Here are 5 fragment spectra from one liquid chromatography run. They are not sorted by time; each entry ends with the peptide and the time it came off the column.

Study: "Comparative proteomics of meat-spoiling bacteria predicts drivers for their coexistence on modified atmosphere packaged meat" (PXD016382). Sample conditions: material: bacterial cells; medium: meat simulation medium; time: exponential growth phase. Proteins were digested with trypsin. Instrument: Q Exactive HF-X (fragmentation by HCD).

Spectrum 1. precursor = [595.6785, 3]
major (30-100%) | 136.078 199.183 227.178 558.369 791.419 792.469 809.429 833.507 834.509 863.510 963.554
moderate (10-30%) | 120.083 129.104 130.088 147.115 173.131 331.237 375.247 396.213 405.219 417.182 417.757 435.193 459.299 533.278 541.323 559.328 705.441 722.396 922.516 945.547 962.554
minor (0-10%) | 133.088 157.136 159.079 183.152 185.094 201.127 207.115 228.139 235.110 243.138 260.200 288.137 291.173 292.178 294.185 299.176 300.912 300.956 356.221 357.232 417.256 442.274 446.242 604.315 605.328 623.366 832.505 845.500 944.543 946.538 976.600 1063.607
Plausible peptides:
- KFVPSYSIASFVQAIK | almost certain
Annotation: {"y7": 792.469, "y8": 863.510, "b7": 809.429, "b7-H2O": 791.419, "immonium Y": 136.078, "y5": 558.369, "immonium F": 120.083, "y1": 147.115, "b6": 722.396, "y6": 705.441, "b3": 375.247, "b8": 922.516, "y4": 459.299, "b7-H2O++": 396.213, "y1-H2O": 129.104, "b5": 559.328, "y3": 331.237, "internal SI-CO": 173.131, "y1-NH3": 130.088, "b7++": 405.219, "internal PSYS": 435.193, "b5-H2O": 541.323, "b3-H2O": 357.232, "internal SF-CO": 207.115, "y8-H2O": 845.500, "b4-NH3++": 228.139, "internal SI": 201.127, "y4-NH3": 442.274, "y9": 976.600, "internal SF": 235.110, "internal VQA": 299.176, "internal PS": 185.094, "y2": 260.200, "internal AS": 159.079, "b11-H2O++": 605.328}
Elution time: 59.3 minutes

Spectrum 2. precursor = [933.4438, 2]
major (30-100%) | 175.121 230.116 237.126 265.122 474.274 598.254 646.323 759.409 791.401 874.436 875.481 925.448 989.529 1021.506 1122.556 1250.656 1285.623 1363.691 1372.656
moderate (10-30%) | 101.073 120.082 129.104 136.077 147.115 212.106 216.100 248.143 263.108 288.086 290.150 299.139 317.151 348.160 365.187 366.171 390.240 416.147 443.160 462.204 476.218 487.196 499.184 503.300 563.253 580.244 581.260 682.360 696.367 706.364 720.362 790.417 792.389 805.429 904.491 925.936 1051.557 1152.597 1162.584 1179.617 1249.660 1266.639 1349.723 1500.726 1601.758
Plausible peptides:
- TYTQSYTFDIGDAIDR | almost certain
Annotation: {"a2": 237.126, "y10": 1122.556, "y12": 1372.656, "y6": 646.323, "b2": 265.122, "y11": 1285.623, "y9": 1021.506, "y7": 759.409, "y8": 874.436, "y1": 175.121, "internal TQ": 230.116, "y4": 474.274, "internal TQ-H2O": 212.106, "immonium Q": 101.073, "immonium Y": 136.077, "b3": 366.171, "immonium F": 120.082, "b3-H2O": 348.160, "internal TQS": 317.151, "b5-H2O": 563.253, "y14": 1601.758, "b5": 581.260, "y2": 290.150, "internal FD": 263.108, "b4-H2O": 476.218, "internal TQS-H2O": 299.139, "y13": 1500.726, "internal QS": 216.100}
Elution time: 53.7 minutes

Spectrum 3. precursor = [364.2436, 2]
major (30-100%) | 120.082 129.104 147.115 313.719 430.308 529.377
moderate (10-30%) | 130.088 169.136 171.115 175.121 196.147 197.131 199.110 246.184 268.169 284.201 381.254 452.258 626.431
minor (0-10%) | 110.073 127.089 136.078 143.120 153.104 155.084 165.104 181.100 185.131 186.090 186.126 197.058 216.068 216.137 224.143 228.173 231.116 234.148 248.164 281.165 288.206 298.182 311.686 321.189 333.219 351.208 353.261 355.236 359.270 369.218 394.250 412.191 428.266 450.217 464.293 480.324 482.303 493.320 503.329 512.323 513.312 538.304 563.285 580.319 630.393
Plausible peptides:
- TPVAIVK | almost certain
Annotation: {"y6++": 313.719, "y5": 529.377, "y1": 147.115, "y4": 430.308, "y1-H2O": 129.104, "a2": 171.115, "y6": 626.431, "y1-NH3": 130.088, "internal PV-CO": 169.136, "y2": 246.184, "internal PVAI": 381.254, "internal PVA": 268.169, "internal PV": 197.131, "internal VAI": 284.201, "b2": 199.110, "y3": 359.270, "b4": 369.218, "internal PVAIV": 480.324, "internal AI": 185.131, "b2-H2O": 181.100, "b3": 298.182, "b5": 482.303, "y2-H2O": 228.173, "b5-H2O": 464.293, "precursor-H2O++": 355.236, "b4-H2O": 351.208}
Elution time: 33.8 minutes

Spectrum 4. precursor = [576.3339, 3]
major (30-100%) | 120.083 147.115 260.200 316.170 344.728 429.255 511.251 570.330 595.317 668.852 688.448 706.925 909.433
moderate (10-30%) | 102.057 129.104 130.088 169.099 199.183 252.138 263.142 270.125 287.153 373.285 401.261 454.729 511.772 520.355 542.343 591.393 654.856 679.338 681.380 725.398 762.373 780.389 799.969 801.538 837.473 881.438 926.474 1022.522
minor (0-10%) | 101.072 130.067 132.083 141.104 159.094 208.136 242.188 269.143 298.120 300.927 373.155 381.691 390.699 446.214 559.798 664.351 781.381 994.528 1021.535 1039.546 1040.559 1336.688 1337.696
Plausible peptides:
- QWGRPATELPAFIIK | almost certain
Annotation: {"y6": 688.448, "precursor-H2O+++": 570.330, "b8-NH3": 909.433, "b11-H2O++": 595.317, "b12-H2O++": 668.852, "b4-NH3": 511.251, "y6++": 344.728, "y1": 147.115, "internal LPAF": 429.255, "immonium F": 120.083, "y2": 260.200, "internal PAF": 316.170, "y13++": 706.925, "y1-H2O": 129.104, "y1-NH3": 130.088, "b9-NH3": 1022.522, "immonium E": 102.057, "b13-H2O++": 725.398, "internal PA": 169.099, "a2": 287.153, "b8-H2O++": 454.729, "internal PAFII": 542.343, "y4": 520.355, "b6-NH3": 679.338, "y5": 591.393, "b7-NH3": 780.389, "y3": 373.285, "y14++": 799.969, "y7": 801.538, "immonium W": 159.094, "internal PA-CO": 141.104, "a1": 101.072, "b10-H2O++": 559.798, "b9-H2O": 1021.535, "b12-H2O isotope": 1337.696, "y2-H2O": 242.188, "b2-NH3": 298.120, "b7-NH3++": 390.699, "b12-H2O": 1336.688, "b9": 1039.546}
Elution time: 54.8 minutes

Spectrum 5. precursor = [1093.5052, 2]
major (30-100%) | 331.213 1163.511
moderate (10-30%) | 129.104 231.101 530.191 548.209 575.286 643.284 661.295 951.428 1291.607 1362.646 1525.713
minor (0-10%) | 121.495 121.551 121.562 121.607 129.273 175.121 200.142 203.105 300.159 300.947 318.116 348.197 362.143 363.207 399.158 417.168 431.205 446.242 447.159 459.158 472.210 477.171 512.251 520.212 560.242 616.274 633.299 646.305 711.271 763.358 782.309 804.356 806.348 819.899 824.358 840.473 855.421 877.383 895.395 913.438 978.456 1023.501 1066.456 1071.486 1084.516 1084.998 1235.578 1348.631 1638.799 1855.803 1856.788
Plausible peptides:
- TEMDAIYAKPDFNDEDGVR | almost certain
Annotation: {"y10": 1163.511, "y3": 331.213, "b5": 548.209, "y13": 1525.713, "y11": 1291.607, "y12": 1362.646, "y8": 951.428, "b6": 661.295, "y5": 575.286, "b2": 231.101, "b6-H2O": 643.284, "y15++": 855.421, "b4": 477.171, "b7": 824.358, "y13++": 763.358, "b8": 895.395, "precursor-NH3++": 1084.998, "y1": 175.121, "a6": 633.299, "internal MDA": 318.116, "internal YAK": 363.207, "y17++": 978.456, "y14++": 819.899, "b8-H2O": 877.383, "y4": 446.242, "internal AK": 200.142, "y14": 1638.799, "y9": 1066.456, "a5": 520.212, "internal DAI": 300.159, "b11": 1235.578, "internal AIY": 348.197, "y11++": 646.305, "b9++": 512.251, "b4-H2O": 459.158, "b3": 362.143, "b16": 1855.803, "y7": 804.356, "b9": 1023.501, "internal EMDA": 447.159, "a2": 203.105}
Elution time: 45.4 minutes